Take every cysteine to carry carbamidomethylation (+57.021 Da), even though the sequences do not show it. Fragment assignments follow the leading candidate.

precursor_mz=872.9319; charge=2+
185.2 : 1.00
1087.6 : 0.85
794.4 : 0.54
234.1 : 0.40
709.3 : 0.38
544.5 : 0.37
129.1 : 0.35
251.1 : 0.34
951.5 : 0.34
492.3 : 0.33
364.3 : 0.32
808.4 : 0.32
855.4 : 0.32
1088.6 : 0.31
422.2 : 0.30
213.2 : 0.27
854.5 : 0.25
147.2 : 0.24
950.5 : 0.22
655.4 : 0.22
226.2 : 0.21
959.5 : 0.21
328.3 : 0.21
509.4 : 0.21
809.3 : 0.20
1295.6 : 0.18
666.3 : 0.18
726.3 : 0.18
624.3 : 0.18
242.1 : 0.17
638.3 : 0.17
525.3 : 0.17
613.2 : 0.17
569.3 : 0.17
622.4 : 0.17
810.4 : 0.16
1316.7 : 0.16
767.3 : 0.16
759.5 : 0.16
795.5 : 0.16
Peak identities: 147.2 -> y1 +K; 234.1 -> y2 +S; 422.2 -> y4 +ST; 569.3 -> y5 +F; 794.4 -> y7 +PQ; 950.5 -> y8 +R; 1087.6 -> y9 +H; 544.5 -> y9++; 1316.7 -> y11 +ND; 709.3 -> y12++ +T; 213.2 -> b2 +VI; 328.3 -> b3 +D; 951.5 -> b8; 129.1 -> y1-H2O; 525.3 -> b5-H2O; 185.2 -> a2; 1295.6 -> a11; 767.3 -> a7 or y13++; 795.5 -> y7 isotope; 1088.6 -> y9 isotope
Peptide call: VIDTNDHRPQFSTSK
Assignment confidence: high, 99%
Elemental formula: C74H117N23O26
Error: -2.7 ppm
Explained intensity: 60%
Bonds covered: 10 of 14
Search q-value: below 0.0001
From protein: Protocadherin Fat 1 (FAT1, Q14517)
Order not fixed by the main ion series: V1-I2, N5-D6, P9-Q10, S12-T13

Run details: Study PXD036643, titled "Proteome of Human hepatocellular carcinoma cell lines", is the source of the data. Sample origin: Homo sapiens. The sample: run type: fraction series; strain: HCCLM3; material: cultured cells; health: hepatocellular carcinoma; medium: DMEM with 10% fetal bovine serum; extract: whole-cell lysate tryptic peptides, high-pH reversed-phase fractionated; fraction: 4. Proteins were digested with trypsin. Fragmentation: HCD; instrument: Q Exactive HF. Low-resolution MS/MS; allow 0.5 m/z on fragment masses.